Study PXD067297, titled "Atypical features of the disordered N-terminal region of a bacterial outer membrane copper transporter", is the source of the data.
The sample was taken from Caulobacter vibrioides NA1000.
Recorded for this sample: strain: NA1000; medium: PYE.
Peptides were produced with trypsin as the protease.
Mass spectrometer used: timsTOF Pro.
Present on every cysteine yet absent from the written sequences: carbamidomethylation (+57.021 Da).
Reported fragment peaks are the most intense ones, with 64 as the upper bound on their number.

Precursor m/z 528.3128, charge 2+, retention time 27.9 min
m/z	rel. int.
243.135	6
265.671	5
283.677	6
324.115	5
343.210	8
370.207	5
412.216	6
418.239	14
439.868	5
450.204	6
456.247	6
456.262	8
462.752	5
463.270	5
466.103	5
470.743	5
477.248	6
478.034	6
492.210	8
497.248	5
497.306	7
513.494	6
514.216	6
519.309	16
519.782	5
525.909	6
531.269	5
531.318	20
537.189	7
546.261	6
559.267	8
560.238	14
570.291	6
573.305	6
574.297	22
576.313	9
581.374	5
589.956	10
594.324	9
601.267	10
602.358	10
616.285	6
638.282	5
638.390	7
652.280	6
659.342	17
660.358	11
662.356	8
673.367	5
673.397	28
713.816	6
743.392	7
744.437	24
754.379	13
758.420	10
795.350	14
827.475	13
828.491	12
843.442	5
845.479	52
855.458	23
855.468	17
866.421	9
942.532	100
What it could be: {"IPTAAALGVSR": "very high"}
Modifications: none
Molecular formula: C46H82N14O14
Theoretical neutral mass: 1054.6135 Da
Precursor mass error: -2.3 ppm
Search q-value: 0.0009
From protein: Transcriptional regulator vanR (vanR, A0A0H3C9V9)
Position in protein: 34-44
Protein's organism: Caulobacter vibrioides
Termini: one end was not made by the enzyme
Annotation:
| m/z | ion |
|---|---|
| 942.532 | y10 |
| 845.479 | y9 |
| 673.397 | y7 |
| 744.437 | y8 |
| 531.318 | y5 |
| 519.309 | precursor-H2O²⁺ |
| 418.239 | y4 |
| 827.475 | y9-H2O |
| 602.358 | y6 |
| 343.210 | y3-H2O |
| 638.390 | b7 |
| 412.216 | int(PTAAA) |